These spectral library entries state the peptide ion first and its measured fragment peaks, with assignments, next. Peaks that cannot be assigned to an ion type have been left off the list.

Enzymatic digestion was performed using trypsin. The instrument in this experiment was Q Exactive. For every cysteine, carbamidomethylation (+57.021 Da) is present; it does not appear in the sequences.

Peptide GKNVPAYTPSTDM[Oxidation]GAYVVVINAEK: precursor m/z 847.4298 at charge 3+
mz=186.124 rel=322 ion=b2
mz=217.082 rel=79 ion=TD internal
mz=228.134 rel=143 ion=IN internal
mz=258.144 rel=148 ion=y2-H2O
mz=265.117 rel=63 ion=YT internal
mz=268.129 rel=123 ion=TPS-H2O internal
mz=276.155 rel=102 ion=y2
mz=283.140 rel=58 ion=b3-NH3
mz=286.138 rel=59 ion=TPS internal
mz=311.172 rel=63 ion=NVP internal
mz=332.160 rel=209 ion=PAY internal
mz=347.193 rel=104 ion=y3
mz=362.207 rel=71 ion=YVV internal
mz=371.242 rel=148 ion=a4
mz=382.208 rel=174 ion=b4-NH3
mz=399.236 rel=239 ion=b4
mz=401.166 rel=113 ion=PSTD internal
mz=428.216 rel=61 ion=INAE internal
mz=433.208 rel=210 ion=PAYT internal
mz=444.209 rel=93 ion=y4-NH3
mz=461.236 rel=498 ion=y4
mz=574.320 rel=568 ion=y5
mz=673.388 rel=662 ion=y6
mz=730.389 rel=260 ion=b7
mz=772.457 rel=1000 ion=y7
mz=813.424 rel=119 ion=b8-H2O
mz=831.433 rel=386 ion=b8
mz=871.526 rel=630 ion=y8
mz=1034.590 rel=788 ion=y9
mz=1105.619 rel=182 ion=y10
mz=1162.647 rel=433 ion=y11
mz=1709.837 rel=263 ion=y16
mz=1810.893 rel=114 ion=y17
Probability: 0.99

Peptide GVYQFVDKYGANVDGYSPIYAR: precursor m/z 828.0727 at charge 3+
mz=175.119 rel=110 ion=y1
mz=186.124 rel=46 ion=NV-CO internal
mz=214.119 rel=29 ion=NV internal
mz=219.149 rel=28 ion=FV-CO internal
mz=246.155 rel=48 ion=y2
mz=247.142 rel=32 ion=FV internal
mz=292.130 rel=271 ion=YQ internal
mz=320.160 rel=52 ion=b3
mz=375.202 rel=28 ion=QFV internal
mz=392.194 rel=40 ion=y3-NH3
mz=409.220 rel=82 ion=y3
mz=439.198 rel=49 ion=YQF internal
mz=448.219 rel=33 ion=b4
mz=490.266 rel=37 ion=FVDK internal
mz=522.304 rel=37 ion=y4
mz=567.294 rel=24 ion=a5
mz=595.287 rel=56 ion=b5
mz=602.330 rel=35 ion=y5-NH3
mz=619.357 rel=429 ion=y5
mz=694.357 rel=36 ion=b6
mz=706.389 rel=423 ion=y6
mz=764.362 rel=24 ion=y14-H2O^2+
mz=869.452 rel=155 ion=y7
mz=894.934 rel=34 ion=y16^2+
mz=908.462 rel=26 ion=y8-H2O
mz=926.473 rel=765 ion=y8
mz=1023.485 rel=75 ion=y9-H2O
mz=1041.501 rel=1000 ion=y9
mz=1100.542 rel=60 ion=b9
mz=1140.568 rel=179 ion=y10
mz=1157.565 rel=46 ion=b10
mz=1228.602 rel=63 ion=b11
mz=1237.589 rel=32 ion=y11-NH3
mz=1254.610 rel=127 ion=y11
mz=1325.648 rel=64 ion=y12
mz=1342.650 rel=62 ion=b12
mz=1365.650 rel=41 ion=y13-NH3
mz=1382.671 rel=233 ion=y13
mz=1528.710 rel=30 ion=y14-NH3
mz=1545.737 rel=151 ion=y14
mz=1673.829 rel=63 ion=y15
mz=1887.925 rel=78 ion=y17
mz=2034.989 rel=94 ion=y18
mz=2145.032 rel=39 ion=y19-H2O
mz=2163.053 rel=31 ion=y19
Probability: 0.99

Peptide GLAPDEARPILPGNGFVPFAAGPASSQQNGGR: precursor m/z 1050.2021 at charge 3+
mz=217.134 rel=69 ion=PF-CO internal
mz=242.150 rel=15 ion=b3
mz=245.128 rel=72 ion=PF internal
mz=269.124 rel=24 ion=PGN internal
mz=289.162 rel=39 ion=y3
mz=316.166 rel=101 ion=PFA internal
mz=326.146 rel=35 ion=PGNG internal
mz=387.203 rel=43 ion=PFAA internal
mz=403.205 rel=18 ion=y4
mz=473.215 rel=31 ion=PGNGF internal
mz=531.265 rel=14 ion=y5
mz=569.268 rel=11 ion=PDEAR internal
mz=572.283 rel=34 ion=PGNGFV internal
mz=659.321 rel=20 ion=y6
mz=746.354 rel=54 ion=y7
mz=794.917 rel=13 ion=b16-NH3^2+
mz=810.411 rel=34 ion=b8
mz=833.385 rel=79 ion=y8
mz=904.420 rel=25 ion=y9
mz=984.447 rel=13 ion=y10-NH3
mz=992.552 rel=14 ion=a10
mz=1001.474 rel=308 ion=y10
mz=1020.548 rel=32 ion=b10
mz=1041.475 rel=23 ion=y11-NH3
mz=1058.496 rel=394 ion=y11
mz=1105.636 rel=75 ion=a11
mz=1111.516 rel=13 ion=y12-H2O
mz=1129.533 rel=248 ion=y12
mz=1133.633 rel=249 ion=b11
mz=1200.569 rel=142 ion=y13
mz=1347.641 rel=61 ion=y14
mz=1364.693 rel=73 ion=b28-H2O^2+
mz=1401.752 rel=28 ion=b14
mz=1426.678 rel=72 ion=y15-H2O
mz=1444.691 rel=1000 ion=y15
mz=1458.770 rel=75 ion=b15
mz=1543.761 rel=60 ion=y16
mz=1577.844 rel=63 ion=a16
mz=1605.840 rel=122 ion=b16
mz=1676.912 rel=286 ion=a17
mz=1704.907 rel=342 ion=b17
mz=2015.969 rel=13 ion=y21
mz=2148.111 rel=12 ion=b22
mz=2907.449 rel=57 ion=y29
Probability: 0.99

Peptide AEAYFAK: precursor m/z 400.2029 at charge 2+
mz=84.043 rel=118 ion=immonium E-H2O
mz=102.055 rel=559 ion=immonium E
mz=120.081 rel=1000 ion=immonium F
mz=129.102 rel=536 ion=y1-H2O
mz=130.087 rel=281 ion=y1-NH3
mz=136.075 rel=656 ion=immonium Y
mz=147.113 rel=316 ion=y1
mz=183.076 rel=92 ion=b2-H2O
mz=200.139 rel=115 ion=y2-H2O
mz=201.087 rel=460 ion=b2
mz=218.150 rel=350 ion=y2
mz=272.124 rel=51 ion=b3
mz=365.218 rel=307 ion=y3
mz=382.176 rel=242 ion=AYF internal
mz=528.283 rel=118 ion=y4
mz=599.318 rel=498 ion=y5
mz=710.351 rel=58 ion=y6-H2O
mz=728.361 rel=100 ion=y6
Probability: 0.99